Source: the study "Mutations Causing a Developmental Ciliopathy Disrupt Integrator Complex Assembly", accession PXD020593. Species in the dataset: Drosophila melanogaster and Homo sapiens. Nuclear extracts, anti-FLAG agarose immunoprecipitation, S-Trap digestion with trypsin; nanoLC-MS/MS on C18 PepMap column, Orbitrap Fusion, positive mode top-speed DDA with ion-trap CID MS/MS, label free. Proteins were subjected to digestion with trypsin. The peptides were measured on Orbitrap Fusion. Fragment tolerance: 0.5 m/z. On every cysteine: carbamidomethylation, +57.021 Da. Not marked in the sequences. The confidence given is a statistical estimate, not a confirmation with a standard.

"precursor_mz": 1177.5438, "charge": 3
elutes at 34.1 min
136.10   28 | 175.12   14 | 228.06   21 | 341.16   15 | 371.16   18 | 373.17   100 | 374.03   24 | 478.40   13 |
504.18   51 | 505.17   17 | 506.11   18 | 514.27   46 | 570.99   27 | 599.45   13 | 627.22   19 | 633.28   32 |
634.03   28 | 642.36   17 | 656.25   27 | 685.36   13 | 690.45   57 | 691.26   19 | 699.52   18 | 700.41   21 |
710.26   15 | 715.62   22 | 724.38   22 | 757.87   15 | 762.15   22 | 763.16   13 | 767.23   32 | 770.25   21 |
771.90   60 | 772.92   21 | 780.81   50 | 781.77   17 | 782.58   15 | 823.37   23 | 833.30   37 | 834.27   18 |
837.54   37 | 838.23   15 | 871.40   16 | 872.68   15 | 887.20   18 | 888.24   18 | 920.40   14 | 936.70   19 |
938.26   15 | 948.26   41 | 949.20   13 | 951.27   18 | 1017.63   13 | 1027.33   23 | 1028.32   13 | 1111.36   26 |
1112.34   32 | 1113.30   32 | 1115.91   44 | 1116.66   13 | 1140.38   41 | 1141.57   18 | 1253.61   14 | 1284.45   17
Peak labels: 175.12 -> y1 | 373.17 -> y3 | 504.18 -> y4 | 633.28 -> y5 | 762.15 -> y6 | 833.30 -> y7 | 948.26 -> y8 | 1111.36 -> y9 | 642.36 -> y11^2 | 371.16 -> b3 | 1027.33 -> b9 | 514.27 -> b9^2 | 570.99 -> b10^2 | 1253.61 -> b11 | 627.22 -> b11^2 | 656.25 -> b12^2 | 699.52 -> b13^2 | 780.81 -> b14^2 | 837.54 -> b15^2 | 887.20 -> b16^2 | 951.27 -> b17^2 | 920.40 -> y16-18^2 | 136.10 -> Y immonium | 374.03 -> y3 13C | 505.17 -> y4 13C | 763.16 -> y6 13C | 834.27 -> y7 13C | 949.20 -> y8 13C | 1028.32 -> b9 13C
Match: LPCTFVTHALLGSYLVQSEMGDYDAEEMPTR
Assignment confidence: almost certain
Alternative assignments: nothing close
PTMs: only the fixed ones
Formula: C154H236N38O51S3
Explained intensity: 50%
Bonds covered: 19 of 30
Observed mass: 3529.610 Da
Residues the ladder does not order: L1-C3, T4-A9, S18-M20, G21-D22, P29-T30